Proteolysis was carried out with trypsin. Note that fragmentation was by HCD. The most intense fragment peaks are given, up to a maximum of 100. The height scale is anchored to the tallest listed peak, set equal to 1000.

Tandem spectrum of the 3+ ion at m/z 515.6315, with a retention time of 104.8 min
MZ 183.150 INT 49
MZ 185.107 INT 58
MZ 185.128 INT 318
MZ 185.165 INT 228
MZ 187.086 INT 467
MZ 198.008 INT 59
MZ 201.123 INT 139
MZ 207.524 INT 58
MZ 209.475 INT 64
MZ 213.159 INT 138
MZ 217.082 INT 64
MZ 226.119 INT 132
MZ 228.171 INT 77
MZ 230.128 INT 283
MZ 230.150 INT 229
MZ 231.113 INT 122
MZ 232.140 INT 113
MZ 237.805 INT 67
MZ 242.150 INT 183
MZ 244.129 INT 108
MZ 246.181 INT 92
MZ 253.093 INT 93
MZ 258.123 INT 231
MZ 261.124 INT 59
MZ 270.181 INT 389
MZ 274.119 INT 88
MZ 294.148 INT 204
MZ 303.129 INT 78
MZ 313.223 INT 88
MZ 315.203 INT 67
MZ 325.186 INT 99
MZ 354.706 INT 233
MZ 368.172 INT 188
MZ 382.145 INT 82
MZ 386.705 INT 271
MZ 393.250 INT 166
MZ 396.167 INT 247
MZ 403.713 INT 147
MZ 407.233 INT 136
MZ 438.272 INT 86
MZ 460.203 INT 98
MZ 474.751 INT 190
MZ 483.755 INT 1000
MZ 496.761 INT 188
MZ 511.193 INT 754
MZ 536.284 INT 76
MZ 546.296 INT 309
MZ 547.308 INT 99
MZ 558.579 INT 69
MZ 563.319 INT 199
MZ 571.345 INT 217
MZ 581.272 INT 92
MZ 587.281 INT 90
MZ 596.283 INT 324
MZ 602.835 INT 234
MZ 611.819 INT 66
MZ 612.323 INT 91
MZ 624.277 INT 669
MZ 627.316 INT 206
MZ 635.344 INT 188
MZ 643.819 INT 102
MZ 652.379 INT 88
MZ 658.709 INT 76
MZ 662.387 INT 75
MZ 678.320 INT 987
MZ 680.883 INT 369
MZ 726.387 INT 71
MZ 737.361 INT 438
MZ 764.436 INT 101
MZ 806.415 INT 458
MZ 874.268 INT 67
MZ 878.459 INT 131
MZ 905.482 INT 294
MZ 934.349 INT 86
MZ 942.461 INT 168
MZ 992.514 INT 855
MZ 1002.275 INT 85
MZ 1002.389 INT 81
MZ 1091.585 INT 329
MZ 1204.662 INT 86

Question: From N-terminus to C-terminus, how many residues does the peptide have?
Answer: The peptide is 14 residues long.

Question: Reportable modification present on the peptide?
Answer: No modifications to list.

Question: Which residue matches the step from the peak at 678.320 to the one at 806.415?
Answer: They sit 128.095 apart, and that matches lysine (K) (residue mass 128.095).

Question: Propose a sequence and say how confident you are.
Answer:
#1 AIGVIVSVKPYQDR (99%)

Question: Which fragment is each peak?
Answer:
678.320,y5
992.514,y8
806.415,y6
270.181,IGV internal
680.883,y12^2+
1091.585,y9
185.128,b2
546.296,y9^2+
905.482,y7
602.835,y10^2+
496.761,y8^2+
242.150,b3
403.713,y6^2+
581.272,y4
1204.662,y10
315.203,SVK internal
Probable co-eluting peptide: AWTDKDTVSM[+15.9949]FVK [z=3] - y2 246.181, b2 258.123, y3 393.250, y5 627.316, y6 726.387, y8 942.461